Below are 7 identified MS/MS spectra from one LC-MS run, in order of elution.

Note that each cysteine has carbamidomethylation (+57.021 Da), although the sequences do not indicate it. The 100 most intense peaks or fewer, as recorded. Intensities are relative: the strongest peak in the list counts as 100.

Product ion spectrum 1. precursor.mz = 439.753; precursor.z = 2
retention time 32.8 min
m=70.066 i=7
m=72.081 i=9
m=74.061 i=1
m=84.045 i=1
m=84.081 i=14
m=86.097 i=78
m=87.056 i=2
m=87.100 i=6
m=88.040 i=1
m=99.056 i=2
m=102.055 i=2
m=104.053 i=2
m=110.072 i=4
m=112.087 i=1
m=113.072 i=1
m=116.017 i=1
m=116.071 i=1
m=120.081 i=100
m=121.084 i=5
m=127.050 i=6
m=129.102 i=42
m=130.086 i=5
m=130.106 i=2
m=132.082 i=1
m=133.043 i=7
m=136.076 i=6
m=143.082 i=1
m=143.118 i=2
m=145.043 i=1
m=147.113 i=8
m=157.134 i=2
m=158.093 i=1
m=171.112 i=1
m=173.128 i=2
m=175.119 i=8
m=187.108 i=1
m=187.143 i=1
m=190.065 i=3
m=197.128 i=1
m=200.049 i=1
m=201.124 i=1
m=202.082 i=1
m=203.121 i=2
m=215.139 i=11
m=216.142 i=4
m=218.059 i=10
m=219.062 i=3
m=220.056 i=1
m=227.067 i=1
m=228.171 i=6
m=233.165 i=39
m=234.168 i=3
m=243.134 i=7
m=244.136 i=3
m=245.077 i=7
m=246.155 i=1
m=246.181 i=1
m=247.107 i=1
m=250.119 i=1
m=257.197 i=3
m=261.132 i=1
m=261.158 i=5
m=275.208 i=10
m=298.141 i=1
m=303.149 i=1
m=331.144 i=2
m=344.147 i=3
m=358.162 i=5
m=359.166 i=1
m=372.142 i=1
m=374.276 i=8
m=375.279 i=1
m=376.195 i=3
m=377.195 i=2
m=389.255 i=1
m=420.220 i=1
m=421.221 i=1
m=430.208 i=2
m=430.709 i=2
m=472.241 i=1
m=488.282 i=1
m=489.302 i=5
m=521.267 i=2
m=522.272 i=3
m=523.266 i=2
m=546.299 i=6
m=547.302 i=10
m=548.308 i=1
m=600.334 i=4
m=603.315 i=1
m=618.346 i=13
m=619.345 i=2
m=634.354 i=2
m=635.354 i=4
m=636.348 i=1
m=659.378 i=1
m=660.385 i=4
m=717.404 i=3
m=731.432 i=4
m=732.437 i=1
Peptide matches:
- FLEDVKK | strong
Elemental formula: C41H67N9O12; Bond coverage: 6 of 6; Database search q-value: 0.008
Peak assignments:
72.081,V immonium
84.045,E-H2O immonium
84.081,K-NH3 immonium
86.097,L/I immonium
87.100,L/I immonium isotope
88.040,D immonium
102.055,E immonium
120.081,F immonium
121.084,F immonium isotope
129.102,y_1-H2O
130.086,y_1-NH3
130.106,y_1-H2O isotope
147.113,y_1
215.139,internal LE-CO
216.142,internal LE-CO isotope
227.067,internal ED-H2O
228.171,internal VK
233.165,a_2
234.168,a_2 isotope
243.134,internal LE
244.136,internal LE isotope
245.077,internal ED
257.197,y_2-H2O
261.158,b_2
275.208,y_2
344.147,internal EDV
358.162,internal LED
359.166,internal LED isotope
374.276,y_3
375.279,y_3 isotope
472.241,internal EDVK
489.302,y_4
600.334,y_5-H2O
618.346,y_5
619.345,y_5 isotope
731.432,y_6
732.437,y_6 isotope

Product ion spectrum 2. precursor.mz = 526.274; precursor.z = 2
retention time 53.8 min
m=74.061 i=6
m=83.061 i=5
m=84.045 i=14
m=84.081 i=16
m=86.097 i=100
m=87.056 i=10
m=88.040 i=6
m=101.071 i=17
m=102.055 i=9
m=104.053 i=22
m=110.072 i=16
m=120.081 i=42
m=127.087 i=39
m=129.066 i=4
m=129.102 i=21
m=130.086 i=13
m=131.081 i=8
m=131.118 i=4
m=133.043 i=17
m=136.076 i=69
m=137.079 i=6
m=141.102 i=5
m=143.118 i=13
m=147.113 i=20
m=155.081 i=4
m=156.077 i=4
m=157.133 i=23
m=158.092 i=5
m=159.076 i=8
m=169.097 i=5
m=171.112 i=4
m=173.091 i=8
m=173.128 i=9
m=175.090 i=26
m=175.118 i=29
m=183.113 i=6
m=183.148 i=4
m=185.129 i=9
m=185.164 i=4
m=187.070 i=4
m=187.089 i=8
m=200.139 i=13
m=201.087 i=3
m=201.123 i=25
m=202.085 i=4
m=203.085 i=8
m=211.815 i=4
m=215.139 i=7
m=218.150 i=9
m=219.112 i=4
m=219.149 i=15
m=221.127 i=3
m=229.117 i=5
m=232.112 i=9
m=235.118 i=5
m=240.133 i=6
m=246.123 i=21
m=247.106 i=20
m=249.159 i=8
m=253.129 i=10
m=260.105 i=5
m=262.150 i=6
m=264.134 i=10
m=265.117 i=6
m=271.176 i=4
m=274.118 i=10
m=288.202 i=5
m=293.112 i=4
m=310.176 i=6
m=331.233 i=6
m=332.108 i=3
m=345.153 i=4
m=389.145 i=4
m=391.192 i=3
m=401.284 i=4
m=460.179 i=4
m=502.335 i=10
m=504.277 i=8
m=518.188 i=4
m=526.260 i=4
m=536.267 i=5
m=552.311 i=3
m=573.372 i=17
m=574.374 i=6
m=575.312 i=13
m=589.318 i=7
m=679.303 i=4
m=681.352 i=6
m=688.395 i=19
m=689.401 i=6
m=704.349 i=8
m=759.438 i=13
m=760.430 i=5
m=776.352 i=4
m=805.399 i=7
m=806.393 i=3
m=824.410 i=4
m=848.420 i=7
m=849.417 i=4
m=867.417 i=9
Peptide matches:
- ALYEAIESR | strong
Elemental formula: C46H74N12O16; Bond coverage: 7 of 8; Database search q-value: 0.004
Peak assignments:
84.045,E-H2O immonium
86.097,L/I immonium
102.055,E immonium
136.076,Y immonium
137.079,Y immonium isotope
157.133,a_2
158.092,y_1-NH3
175.118,y_1
185.129,b_2
262.150,y_2
391.192,y_3
504.277,y_4
575.312,y_5
704.349,y_6
867.417,y_7

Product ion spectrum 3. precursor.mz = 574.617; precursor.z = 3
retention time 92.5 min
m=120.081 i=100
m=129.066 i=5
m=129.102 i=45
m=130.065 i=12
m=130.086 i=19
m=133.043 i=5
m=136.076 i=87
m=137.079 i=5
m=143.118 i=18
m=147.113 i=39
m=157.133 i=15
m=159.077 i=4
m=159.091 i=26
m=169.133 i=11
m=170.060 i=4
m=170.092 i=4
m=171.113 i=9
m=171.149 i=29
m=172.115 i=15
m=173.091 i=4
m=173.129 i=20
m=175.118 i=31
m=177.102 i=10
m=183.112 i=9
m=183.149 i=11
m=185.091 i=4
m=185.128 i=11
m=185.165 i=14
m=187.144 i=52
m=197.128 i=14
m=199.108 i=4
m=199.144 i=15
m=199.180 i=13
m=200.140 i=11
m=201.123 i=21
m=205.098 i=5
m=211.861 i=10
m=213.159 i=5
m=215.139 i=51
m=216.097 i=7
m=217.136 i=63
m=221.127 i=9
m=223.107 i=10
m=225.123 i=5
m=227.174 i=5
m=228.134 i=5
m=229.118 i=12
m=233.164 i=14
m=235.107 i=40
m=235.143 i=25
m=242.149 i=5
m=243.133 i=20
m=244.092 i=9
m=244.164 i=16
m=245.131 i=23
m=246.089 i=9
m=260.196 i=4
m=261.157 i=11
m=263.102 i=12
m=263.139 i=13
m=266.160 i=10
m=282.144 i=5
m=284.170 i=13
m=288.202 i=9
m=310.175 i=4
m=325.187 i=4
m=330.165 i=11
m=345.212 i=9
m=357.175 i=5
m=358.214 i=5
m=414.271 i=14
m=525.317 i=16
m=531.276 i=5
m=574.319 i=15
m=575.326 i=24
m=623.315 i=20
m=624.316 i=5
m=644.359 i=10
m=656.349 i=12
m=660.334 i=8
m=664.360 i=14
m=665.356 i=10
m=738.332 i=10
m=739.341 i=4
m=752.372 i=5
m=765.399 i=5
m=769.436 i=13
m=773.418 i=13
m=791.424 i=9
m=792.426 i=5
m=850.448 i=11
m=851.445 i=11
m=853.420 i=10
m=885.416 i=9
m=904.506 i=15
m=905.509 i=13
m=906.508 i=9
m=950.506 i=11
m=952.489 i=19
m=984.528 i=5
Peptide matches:
- LENMSYSQLMGALHK | strong
Elemental formula: C74H120N20O23S2; Bond coverage: 8 of 14; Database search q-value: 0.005
Peak assignments:
129.102,y_1-H2O
130.086,y_1-NH3
136.076,Y immonium
137.079,Y immonium isotope
147.113,y_1
215.139,a_2
225.123,b_2-H2O
243.133,b_2
266.160,y_2-H2O
284.170,y_2
357.175,b_3
525.317,y_5
656.349,y_6
769.436,y_7
984.528,y_9

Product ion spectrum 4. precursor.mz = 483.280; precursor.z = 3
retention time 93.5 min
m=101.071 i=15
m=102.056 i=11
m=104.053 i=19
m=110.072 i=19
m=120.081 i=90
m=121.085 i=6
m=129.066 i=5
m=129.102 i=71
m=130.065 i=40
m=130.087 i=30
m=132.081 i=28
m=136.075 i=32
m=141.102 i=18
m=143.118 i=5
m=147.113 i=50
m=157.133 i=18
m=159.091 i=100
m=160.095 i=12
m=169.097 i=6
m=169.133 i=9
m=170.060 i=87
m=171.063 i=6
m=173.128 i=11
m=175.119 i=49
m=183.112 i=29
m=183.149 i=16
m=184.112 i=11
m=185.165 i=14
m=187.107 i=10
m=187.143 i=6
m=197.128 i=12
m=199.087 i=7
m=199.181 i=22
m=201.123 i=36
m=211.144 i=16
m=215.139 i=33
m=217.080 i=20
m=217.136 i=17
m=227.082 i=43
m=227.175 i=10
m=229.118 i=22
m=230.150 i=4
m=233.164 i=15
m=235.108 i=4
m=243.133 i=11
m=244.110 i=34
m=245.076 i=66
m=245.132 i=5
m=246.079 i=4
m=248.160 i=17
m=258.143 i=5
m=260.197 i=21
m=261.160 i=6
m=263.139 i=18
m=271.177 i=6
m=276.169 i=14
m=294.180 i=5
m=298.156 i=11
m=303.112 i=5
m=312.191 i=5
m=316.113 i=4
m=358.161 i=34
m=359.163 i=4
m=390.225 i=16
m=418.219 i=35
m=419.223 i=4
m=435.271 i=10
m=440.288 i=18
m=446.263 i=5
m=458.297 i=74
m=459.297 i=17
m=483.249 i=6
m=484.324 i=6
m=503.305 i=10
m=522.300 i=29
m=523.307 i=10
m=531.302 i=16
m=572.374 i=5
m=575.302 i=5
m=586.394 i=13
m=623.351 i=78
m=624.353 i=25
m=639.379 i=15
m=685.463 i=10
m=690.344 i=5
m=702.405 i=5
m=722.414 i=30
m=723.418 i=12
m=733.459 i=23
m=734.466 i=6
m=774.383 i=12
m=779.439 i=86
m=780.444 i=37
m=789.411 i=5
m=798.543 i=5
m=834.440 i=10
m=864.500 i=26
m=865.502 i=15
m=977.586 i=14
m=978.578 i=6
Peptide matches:
- LDEIIMFKPLTK | very strong
Elemental formula: C68H114N14O18S; Bond coverage: 9 of 11; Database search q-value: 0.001
Peak assignments:
102.056,E immonium
104.053,M immonium
120.081,F immonium
121.085,F immonium isotope
129.102,y_1-H2O
130.087,y_1-NH3
147.113,y_1
201.123,a_2
229.118,b_2
230.150,y_2-H2O
248.160,y_2
294.180,internal PLT-H2O
312.191,internal PLT
358.161,b_3
359.163,b_3 isotope
440.288,y_4-H2O
458.297,y_4
459.297,y_4 isotope
586.394,y_5
733.459,y_6
734.466,y_6 isotope
864.500,y_7
865.502,y_7 isotope
977.586,y_8

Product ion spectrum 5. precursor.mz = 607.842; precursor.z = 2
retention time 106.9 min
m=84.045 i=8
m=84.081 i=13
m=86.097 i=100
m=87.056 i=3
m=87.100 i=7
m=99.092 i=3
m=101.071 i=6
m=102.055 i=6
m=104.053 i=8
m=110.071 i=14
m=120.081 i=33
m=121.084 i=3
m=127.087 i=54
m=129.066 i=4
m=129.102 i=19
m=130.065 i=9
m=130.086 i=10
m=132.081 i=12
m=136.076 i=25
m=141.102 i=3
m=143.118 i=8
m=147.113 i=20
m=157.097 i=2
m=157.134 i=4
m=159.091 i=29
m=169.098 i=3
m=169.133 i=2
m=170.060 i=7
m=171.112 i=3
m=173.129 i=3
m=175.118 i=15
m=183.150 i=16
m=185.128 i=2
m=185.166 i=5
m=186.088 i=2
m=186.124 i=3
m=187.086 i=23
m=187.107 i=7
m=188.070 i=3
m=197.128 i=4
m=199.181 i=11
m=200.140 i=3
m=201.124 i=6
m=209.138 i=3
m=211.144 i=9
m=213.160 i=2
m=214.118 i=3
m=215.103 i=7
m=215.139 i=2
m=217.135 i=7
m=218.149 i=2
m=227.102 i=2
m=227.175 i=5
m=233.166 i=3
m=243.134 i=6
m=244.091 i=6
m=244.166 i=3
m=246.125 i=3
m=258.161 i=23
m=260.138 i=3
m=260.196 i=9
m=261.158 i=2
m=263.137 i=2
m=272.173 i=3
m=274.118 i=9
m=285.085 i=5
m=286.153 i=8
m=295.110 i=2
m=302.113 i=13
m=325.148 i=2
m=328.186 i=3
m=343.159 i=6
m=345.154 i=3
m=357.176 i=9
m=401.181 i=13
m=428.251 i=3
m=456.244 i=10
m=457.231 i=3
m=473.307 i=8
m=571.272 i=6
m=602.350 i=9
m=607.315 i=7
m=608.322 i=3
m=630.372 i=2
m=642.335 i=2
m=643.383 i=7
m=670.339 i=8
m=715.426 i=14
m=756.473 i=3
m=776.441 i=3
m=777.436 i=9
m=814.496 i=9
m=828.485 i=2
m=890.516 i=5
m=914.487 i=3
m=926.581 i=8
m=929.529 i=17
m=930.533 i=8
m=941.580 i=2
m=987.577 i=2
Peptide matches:
- VWDVLENVIK | strong
Elemental formula: C57H91N13O16; Bond coverage: 7 of 9; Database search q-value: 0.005
Peak assignments:
84.045,E-H2O immonium
84.081,K-NH3 immonium
86.097,L/I immonium
87.056,N immonium
87.100,L/I immonium isotope
102.055,E immonium
129.102,y_1-H2O
130.086,y_1-NH3
147.113,y_1
159.091,W immonium
258.161,a_2
260.196,y_2
286.153,b_2
325.148,internal ENV-H2O
328.186,internal DVL
343.159,internal ENV
357.176,internal LEN
401.181,b_3
456.244,internal VLEN
457.231,internal DVLE
473.307,y_4
602.350,y_5
715.426,y_6
814.496,y_7
929.529,y_8
930.533,y_8 isotope

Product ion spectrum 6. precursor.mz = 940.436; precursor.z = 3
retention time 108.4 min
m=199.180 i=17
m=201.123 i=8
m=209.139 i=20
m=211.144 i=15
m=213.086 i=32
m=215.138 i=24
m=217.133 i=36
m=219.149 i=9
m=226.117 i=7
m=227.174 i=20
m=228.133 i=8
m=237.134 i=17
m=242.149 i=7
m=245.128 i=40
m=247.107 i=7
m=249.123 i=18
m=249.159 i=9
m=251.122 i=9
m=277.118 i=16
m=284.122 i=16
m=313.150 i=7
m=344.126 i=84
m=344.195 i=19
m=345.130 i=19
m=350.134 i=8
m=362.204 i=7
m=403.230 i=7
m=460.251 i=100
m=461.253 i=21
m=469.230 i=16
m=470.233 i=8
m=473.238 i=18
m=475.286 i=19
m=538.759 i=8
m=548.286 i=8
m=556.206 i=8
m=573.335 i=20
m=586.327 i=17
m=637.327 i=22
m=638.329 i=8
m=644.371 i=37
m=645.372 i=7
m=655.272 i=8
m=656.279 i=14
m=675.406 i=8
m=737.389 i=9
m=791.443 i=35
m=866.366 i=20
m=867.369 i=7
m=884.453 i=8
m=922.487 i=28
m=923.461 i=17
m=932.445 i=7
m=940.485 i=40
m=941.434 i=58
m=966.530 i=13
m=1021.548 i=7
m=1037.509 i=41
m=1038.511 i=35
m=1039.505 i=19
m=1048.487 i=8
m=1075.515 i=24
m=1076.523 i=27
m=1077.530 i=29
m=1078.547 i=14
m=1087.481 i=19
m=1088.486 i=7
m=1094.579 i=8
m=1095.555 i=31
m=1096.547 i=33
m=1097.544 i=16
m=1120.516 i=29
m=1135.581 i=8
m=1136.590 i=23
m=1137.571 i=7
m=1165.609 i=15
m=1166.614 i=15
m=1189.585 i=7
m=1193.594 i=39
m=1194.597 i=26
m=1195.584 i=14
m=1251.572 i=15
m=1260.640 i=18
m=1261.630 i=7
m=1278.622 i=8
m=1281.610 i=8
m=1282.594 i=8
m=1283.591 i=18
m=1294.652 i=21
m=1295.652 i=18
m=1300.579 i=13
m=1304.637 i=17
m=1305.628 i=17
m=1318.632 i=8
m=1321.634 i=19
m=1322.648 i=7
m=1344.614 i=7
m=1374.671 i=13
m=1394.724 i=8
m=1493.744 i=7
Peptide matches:
- DAPMDPDVSAGTGNGIQGVDMFALPTSR | strong
Elemental formula: C118H187N33O43S2; Bond coverage: 10 of 27; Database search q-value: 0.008
Peak assignments:
245.128,y_2-NH3
284.122,b_3
344.126,internal PMD
345.130,internal PMD isotope
460.251,y_4
461.253,y_4 isotope
556.206,internal PMDPD
573.335,y_5
644.371,y_6
645.372,y_6 isotope
655.272,internal PMDPDV
737.389,y_14-H2O²⁺
791.443,y_7
922.487,y_8
1037.509,y_9
1038.511,y_9 isotope
1136.590,y_10
1193.594,y_11
1194.597,y_11 isotope
1304.637,y_12-NH3
1321.634,y_12
1322.648,y_12 isotope

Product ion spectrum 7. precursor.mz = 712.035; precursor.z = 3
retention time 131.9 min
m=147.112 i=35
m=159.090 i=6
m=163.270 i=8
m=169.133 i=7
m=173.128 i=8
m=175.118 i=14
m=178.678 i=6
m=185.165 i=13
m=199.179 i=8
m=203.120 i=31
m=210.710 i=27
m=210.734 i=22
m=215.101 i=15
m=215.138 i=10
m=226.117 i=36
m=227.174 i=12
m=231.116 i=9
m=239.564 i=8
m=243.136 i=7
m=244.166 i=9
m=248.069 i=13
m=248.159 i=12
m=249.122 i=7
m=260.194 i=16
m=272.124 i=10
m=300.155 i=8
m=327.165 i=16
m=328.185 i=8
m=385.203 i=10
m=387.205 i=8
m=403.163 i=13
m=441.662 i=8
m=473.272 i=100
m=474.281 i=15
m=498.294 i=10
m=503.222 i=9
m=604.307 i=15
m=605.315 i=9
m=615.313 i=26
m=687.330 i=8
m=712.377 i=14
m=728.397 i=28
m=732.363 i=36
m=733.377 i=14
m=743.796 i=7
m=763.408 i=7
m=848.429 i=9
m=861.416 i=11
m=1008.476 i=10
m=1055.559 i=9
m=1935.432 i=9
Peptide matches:
- MVDGVILLVDAFEGAMPQTK | very strong
Elemental formula: C95H156N22O29S2; Bond coverage: 11 of 19; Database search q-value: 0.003
Peak assignments:
147.112,y_1
199.179,internal IL-CO
203.120,a_2
215.101,internal VD
226.117,internal PQ
227.174,internal IL
231.116,b_2
248.159,y_2
272.124,internal VDG
327.165,internal PQT
328.185,internal LVD
385.203,internal DGVI
403.163,b_4
473.272,y_4
604.307,y_5
605.315,y_5 isotope
615.313,b_6
728.397,b_7
732.363,y_7
861.416,y_8
1008.476,y_9

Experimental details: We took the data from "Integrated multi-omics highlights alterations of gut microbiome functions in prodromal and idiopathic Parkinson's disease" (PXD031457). Fecal proteins reduced (DTT), alkylated (iodoacetamide), SP3 bead clean-up, trypsin digestion, two peptide elution fractions; nanoLC on Acclaim PepMap C18 coupled via TriVersa NanoMate to Q Exactive HF, full MS 350-1550 m/z at 120,000 resolution, label-free. Recorded for this sample: organism: human gut metagenome; material: feces. Proteins were cut into peptides with trypsin. What were the spectra measured on? Q Exactive HF.